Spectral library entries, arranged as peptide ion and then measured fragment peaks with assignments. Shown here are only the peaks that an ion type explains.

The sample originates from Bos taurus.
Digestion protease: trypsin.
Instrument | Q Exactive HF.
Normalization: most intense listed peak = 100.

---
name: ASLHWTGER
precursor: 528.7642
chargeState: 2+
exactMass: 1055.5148
mzs: [74.060, 84.045, 86.097, 102.055, 110.071, 131.082, 158.092, 159.077, 159.091, 175.119, 223.155, 251.152, 254.150, 296.151, 324.145, 338.181, 361.183, 381.223, 384.183, 391.207, 393.188, 409.219, 440.725, 444.218, 445.203, 449.729, 462.230, 493.248, 519.761, 567.305, 595.296, 631.289, 648.309, 785.368]
intensities: [5, 8, 84, 6, 72, 5, 3, 9, 3, 25, 5, 11, 7, 4, 6, 5, 11, 15, 8, 3, 100, 22, 3, 3, 3, 17, 44, 11, 11, 4, 6, 4, 96, 33]
label: ["imm. T", "imm. E-18", "imm. L/I", "imm. E", "imm. H", "a2", "y1-17", "b2", "imm. W", "y1", "int. LH-28", "int. LH", "b3-18", "int. HW-28", "int. HW", "int. SLH", "y3", "a4", "y6-18(2+)", "b4-18", "y6(2+)", "b4", "y7-18(2+)", "y4-18", "y4-17", "y7(2+)", "y4", "y8(2+)", "prec-18(2+)", "a5", "b5", "y5-17", "y5", "y6"]
Probability: 0.99

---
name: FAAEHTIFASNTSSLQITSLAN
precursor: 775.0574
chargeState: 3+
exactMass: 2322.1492
mzs: [173.128, 185.128, 187.071, 191.118, 201.122, 202.082, 204.097, 214.154, 215.139, 216.097, 219.113, 242.149, 272.160, 284.160, 302.171, 317.182, 373.208, 505.262, 556.249, 636.799, 645.809, 657.304, 680.321, 723.837, 752.372, 770.384, 780.377, 789.380, 844.404, 853.411, 853.911, 899.439, 901.446, 909.948, 910.450, 917.447, 988.488, 1057.507, 1075.525, 1189.557, 1290.601, 1464.658, 1559.747, 1577.756]
intensities: [15, 10, 57, 14, 23, 8, 100, 9, 9, 14, 20, 26, 11, 19, 13, 10, 11, 9, 12, 13, 35, 27, 15, 28, 23, 44, 18, 11, 35, 18, 23, 9, 14, 11, 16, 45, 55, 16, 27, 16, 10, 9, 15, 9]
label: ["int. SL-28", "int. LA", "y2-17", "a2", "int. SL", "int. SN", "y2", "int. LQ-28", "int. TI", "int. NT", "b2", "int. LQ", "int. SLA", "int. ITS-18", "int. ITS", "y3", "int. TSLA", "y5", "b5", "b12-18(2+)", "b12(2+)", "b6", "b13-18(2+)", "b14-18(2+)", "b7-18", "b7", "b15-18(2+)", "b15(2+)", "b16-18(2+)", "b16(2+)", "b16(2+) 13C", "b8-18", "b17-17(2+)", "b17(2+)", "b17(2+) 13C", "b8", "b9", "b10-18", "b10", "b11", "b12", "b14", "b15-18", "b15"]
Probability: 0.99

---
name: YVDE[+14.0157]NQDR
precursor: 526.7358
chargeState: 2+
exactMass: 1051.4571
mzs: [88.039, 136.076, 158.092, 175.119, 187.107, 215.102, 231.097, 235.144, 259.093, 263.139, 290.145, 378.166, 418.203, 515.219, 532.245, 675.303, 772.322, 773.308, 790.330, 889.397]
intensities: [1, 100, 1, 15, 1, 1, 3, 98, 2, 14, 2, 5, 3, 2, 9, 17, 1, 3, 71, 10]
label: ["imm. D", "imm. Y", "y1-17", "y1", "int. VD-28", "int. VD", "int. DE[+14.0157]-28", "a2", "int. DE[+14.0157]", "b2", "y2", "b3", "y3", "y4-17", "y4", "y5", "y6-18", "y6-17", "y6", "y7"]
Probability: 0.90